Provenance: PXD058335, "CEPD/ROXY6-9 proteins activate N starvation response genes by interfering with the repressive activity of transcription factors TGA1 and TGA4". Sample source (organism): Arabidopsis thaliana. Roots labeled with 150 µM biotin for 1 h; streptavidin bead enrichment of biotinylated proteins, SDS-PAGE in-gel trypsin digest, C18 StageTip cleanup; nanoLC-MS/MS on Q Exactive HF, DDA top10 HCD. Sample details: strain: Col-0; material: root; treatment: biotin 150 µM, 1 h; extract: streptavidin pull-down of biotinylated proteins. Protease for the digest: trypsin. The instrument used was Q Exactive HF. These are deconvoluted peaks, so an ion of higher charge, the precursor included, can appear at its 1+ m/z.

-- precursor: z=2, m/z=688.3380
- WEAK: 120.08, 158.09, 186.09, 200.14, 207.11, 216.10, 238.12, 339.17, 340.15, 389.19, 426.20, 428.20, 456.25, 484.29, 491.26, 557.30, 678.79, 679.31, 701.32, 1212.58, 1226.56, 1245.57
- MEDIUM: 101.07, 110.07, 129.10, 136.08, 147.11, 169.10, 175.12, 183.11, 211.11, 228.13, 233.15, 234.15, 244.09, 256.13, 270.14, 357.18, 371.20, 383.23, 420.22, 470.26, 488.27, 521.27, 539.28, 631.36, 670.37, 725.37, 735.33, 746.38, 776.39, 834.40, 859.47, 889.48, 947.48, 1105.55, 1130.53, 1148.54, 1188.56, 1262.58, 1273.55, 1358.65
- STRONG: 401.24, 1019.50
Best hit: INEC[Carbamidomethyl]LDFIHSK, 0.99
Modified residues: carbamidomethylation on C4; Chemical formula: C60H94N16O19S; Mass error: +0.9 ppm; Neutral mass: 1374.661 Da; Order not shown by the fragments: none
Fragment assignments:
* 147.11 = y1
* 234.15 = y2
* 371.20 = y3
* 484.29 = y4
* 631.36 = y5
* 746.38 = y6
* 859.47 = y7
* 1019.50 = y8
* 1148.54 = y9
* 1262.58 = y10
* 228.13 = b2
* 357.18 = b3
* 129.10 = y1-H2O
* 1130.53 = y9-H2O
* 1245.57 = y10-NH3
* 211.11 = b2-NH3
* 339.17 = b3-H2O
* 340.15 = b3-NH3
* 200.14 = a2
* 110.07 = immonium H
* 120.08 = immonium F